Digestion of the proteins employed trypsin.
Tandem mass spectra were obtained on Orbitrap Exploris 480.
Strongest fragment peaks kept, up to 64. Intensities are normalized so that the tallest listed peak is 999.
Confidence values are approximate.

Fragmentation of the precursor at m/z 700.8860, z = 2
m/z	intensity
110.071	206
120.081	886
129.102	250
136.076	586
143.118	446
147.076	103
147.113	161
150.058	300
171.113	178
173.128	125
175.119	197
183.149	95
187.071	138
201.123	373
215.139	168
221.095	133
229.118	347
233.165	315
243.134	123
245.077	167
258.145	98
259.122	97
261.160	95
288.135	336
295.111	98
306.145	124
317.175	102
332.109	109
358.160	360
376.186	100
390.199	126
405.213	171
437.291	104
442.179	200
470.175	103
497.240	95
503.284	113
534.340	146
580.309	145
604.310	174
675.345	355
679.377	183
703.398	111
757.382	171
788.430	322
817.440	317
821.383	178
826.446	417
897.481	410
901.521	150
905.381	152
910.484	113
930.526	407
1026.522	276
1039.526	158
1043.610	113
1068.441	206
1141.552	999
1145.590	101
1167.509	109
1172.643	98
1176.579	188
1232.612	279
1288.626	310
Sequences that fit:
  IDEILNSLLNEK	confident, 99%
Formula: C61H105N15O22 | Mass error: +1.1 ppm | Intensity explained: 20% | Bond coverage: 8 of 11 | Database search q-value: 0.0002 | Neutral mass: 1399.757 Da | Specificity: one end was not made by the enzyme | Order taken from the database: I1-D2, S7-L8, N10-E11
Peak labels: y1 at 147.11, y3 at 390.20, y4 at 503.28, y6 at 703.40, y7 at 817.44, y8 at 930.53, y9 at 1043.61, y10 at 1172.64, b2 at 229.12, b3 at 358.16, y1-H2O at 129.10, y2-H2O at 258.15, a2 at 201.12